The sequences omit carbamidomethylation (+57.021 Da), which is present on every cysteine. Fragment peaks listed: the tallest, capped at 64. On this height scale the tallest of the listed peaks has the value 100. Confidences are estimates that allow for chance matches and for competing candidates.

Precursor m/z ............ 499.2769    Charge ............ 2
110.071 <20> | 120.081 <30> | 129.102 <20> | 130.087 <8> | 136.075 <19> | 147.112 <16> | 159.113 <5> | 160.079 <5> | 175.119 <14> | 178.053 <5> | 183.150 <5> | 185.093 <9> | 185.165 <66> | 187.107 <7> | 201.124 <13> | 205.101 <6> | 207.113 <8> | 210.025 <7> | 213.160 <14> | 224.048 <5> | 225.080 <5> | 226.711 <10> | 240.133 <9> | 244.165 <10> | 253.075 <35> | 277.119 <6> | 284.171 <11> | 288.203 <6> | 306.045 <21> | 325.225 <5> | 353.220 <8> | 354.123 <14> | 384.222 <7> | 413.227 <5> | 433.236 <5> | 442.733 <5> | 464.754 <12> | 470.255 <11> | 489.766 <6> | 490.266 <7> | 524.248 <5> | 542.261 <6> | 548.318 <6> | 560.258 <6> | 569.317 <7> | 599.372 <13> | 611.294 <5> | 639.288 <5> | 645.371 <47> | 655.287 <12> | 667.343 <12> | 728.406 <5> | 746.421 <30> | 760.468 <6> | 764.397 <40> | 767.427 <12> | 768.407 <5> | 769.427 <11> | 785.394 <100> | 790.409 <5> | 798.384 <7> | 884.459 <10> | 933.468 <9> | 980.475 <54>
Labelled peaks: 147.112 y1+ +K | 284.171 y2+ +H | 470.255 y3+ +W | 569.317 y4+ +V | 785.394 y6+ +SE | 884.459 y7+ +V | 442.733 y7++ | 213.160 b2+ +LV | 129.102 y1-H2O+ | 130.087 y1-NH3+ | 185.165 a2+ | 490.266 prec-H2O++ | 110.071 imm(H)
Call: LVSEVWHK (0.99)
Formula: C47H72N12O12
Monoisotopic mass: 996.5393 Da
Mass error: -0.0 ppm
Matched intensity: 33%
Bond coverage: 6 of 7
Protein match: Ubiquitin carboxyl-terminal hydrolase 20 (USP20, Q9Y2K6)
Measured neutral mass: 996.539 Da

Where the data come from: Species sampled: Homo sapiens. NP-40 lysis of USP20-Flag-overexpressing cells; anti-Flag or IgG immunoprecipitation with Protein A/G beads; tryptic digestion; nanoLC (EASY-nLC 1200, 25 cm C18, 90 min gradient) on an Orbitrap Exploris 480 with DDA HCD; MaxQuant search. The sample: material: cell lysate immunoprecipitate; genotype: USP20-Flag overexpression; treatment: anti-Flag (USP20-Flag) pull-down. Proteins were cut into peptides with trypsin. Spectra were acquired on Orbitrap Exploris 480. Fragment peaks have been charge-reduced to 1+ wherever their charge could be determined.